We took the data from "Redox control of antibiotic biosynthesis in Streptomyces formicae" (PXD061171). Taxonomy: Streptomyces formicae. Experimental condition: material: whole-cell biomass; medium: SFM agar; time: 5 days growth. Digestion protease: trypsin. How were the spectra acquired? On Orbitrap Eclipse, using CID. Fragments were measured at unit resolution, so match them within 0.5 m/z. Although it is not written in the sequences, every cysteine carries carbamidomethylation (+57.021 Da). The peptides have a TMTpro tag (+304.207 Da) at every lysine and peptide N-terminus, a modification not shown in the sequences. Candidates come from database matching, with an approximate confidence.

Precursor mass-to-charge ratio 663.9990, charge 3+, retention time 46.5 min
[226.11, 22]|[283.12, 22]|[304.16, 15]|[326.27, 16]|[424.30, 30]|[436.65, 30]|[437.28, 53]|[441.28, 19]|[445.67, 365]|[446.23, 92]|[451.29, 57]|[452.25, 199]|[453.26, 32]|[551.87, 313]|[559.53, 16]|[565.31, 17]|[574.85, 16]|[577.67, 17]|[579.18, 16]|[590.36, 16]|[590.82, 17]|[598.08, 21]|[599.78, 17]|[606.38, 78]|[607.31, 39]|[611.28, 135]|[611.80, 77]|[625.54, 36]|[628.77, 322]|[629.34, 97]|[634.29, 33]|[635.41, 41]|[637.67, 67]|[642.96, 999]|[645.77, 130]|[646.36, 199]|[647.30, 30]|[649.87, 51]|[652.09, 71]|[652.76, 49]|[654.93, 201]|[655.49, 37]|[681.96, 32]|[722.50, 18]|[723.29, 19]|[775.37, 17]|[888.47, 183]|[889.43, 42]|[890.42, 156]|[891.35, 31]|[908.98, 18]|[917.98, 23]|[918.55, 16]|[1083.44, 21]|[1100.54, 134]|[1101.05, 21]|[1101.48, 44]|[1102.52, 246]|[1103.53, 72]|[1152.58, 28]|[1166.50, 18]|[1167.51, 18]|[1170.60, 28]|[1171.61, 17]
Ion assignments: 304.16 (y2), 890.42 (y8), 445.67 (y8++), 1102.52 (y10), 551.87 (y10++), 452.25 (b1), 606.38 (b3), 888.47 (b6), 1100.54 (b8), 436.65 (y8-H2O++), 646.36 (b4-NH3), 424.30 (a1), 453.26 (b1 13C), 607.31 (b3 13C), 889.43 (b6 13C), 891.35 (y8 13C), 1103.53 (y10 13C)
Leading candidate: FPGGPQPDPAGSHHER
Assignment confidence: 90%
Mods: only the fixed ones | Elemental formula: C81[13C]7H129N25[15N]2O26 | Precursor mass error: -1.3 ppm | Matched intensity: 41% | Bond coverage: 5 of 15 | Protein: tRNA (guanine-N(7)-)-methyltransferase (trmB, A0A291QBJ3) | Order not shown by the fragments: P2-G3, G4-Q6, P7-D8, P9-H14, E15-R16